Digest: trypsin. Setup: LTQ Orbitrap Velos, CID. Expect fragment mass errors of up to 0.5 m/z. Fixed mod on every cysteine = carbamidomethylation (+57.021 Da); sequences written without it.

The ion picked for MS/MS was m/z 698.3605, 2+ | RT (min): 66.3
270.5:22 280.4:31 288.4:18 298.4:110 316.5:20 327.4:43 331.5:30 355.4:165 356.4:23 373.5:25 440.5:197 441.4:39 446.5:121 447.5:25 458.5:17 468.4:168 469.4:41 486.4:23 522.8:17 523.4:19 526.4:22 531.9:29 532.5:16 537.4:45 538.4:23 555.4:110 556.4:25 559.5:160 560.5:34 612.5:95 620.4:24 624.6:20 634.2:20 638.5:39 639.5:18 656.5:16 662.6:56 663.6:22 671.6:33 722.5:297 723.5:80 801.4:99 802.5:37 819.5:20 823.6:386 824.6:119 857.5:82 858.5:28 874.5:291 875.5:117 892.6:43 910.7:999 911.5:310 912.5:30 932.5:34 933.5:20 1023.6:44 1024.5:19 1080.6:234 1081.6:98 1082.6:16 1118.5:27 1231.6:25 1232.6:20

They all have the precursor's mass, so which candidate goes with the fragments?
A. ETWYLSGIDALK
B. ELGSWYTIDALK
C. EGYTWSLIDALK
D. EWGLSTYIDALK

D: EWGLSTYIDALK. Matched fragment ions of the b and y series: 4 for A, 5 for B, 5 for C and 12 for D.

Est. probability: 99%
Matched peaks:
* 298.4 = b2-H2O
* 331.5 = y3
* 355.4 = b3-H2O
* 356.4 = b3-H2O 13C
* 446.5 = y4
* 447.5 = y4 13C
* 468.4 = b4-H2O
* 469.4 = b4-H2O 13C
* 486.4 = b4
* 555.4 = b5-H2O
* 556.4 = b5-H2O 13C
* 559.5 = y5
* 560.5 = y5 13C
* 656.5 = b6-H2O
* 722.5 = y6
* 723.5 = y6 13C
* 819.5 = b7-H2O
* 823.6 = y7
* 824.6 = y7 13C
* 892.6 = y8-H2O
* 910.7 = y8
* 911.5 = y8 13C
* 932.5 = b8-H2O
* 933.5 = b8-H2O 13C
* 1023.6 = y9
* 1024.5 = y9 13C
* 1080.6 = y10
* 1081.6 = y10 13C
* 1118.5 = b10-H2O
* 1231.6 = b11-H2O
* 1232.6 = b11-H2O 13C